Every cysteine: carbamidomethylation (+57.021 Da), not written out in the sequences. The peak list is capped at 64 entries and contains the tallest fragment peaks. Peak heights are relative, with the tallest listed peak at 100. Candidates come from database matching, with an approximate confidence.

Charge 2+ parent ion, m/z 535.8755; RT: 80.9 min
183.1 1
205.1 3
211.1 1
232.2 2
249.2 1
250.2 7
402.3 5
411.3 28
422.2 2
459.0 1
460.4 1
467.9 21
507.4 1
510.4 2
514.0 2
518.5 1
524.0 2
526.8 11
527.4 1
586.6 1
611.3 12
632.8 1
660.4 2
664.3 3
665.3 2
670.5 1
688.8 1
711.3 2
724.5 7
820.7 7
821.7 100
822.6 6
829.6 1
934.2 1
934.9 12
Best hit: K[+8.0142]LPLTVLLR[+10.0083] - almost certain, 99%
Mods: a heavy SILAC label on K1 and a heavy SILAC label on R9
Elemental formula: C38[13C]12H93N7[15N]6O11
Theoretical neutral mass: 1069.7342 Da
Precursor mass error: +2.1 ppm
Share of listed intensity explained: 85%
Species: Staphylococcus aureus
Residues whose order the peaks leave open: L7-R9
Ions assigned: b2 at 250.2, y7-H2O^2 at 402.3, y3 at 411.3, y8^2 at 467.9, y4 at 510.4, parent-H2O^2 at 526.8, y5 at 611.3, b6 at 660.4, y6 at 724.5, y7 at 821.7, y7 iso1 at 822.6, y8 at 934.9

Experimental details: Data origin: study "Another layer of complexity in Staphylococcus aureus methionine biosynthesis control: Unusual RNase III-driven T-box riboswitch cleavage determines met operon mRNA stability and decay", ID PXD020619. Derived from Staphylococcus aureus subsp. aureus str. Newman. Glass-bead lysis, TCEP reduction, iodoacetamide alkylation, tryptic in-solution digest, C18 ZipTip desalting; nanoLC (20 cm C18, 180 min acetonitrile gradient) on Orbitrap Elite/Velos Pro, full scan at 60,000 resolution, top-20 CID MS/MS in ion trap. Proteins were cut into peptides with trypsin. The experiment used CID for fragmentation. Fragments were measured at unit resolution, so match them within 0.5 m/z.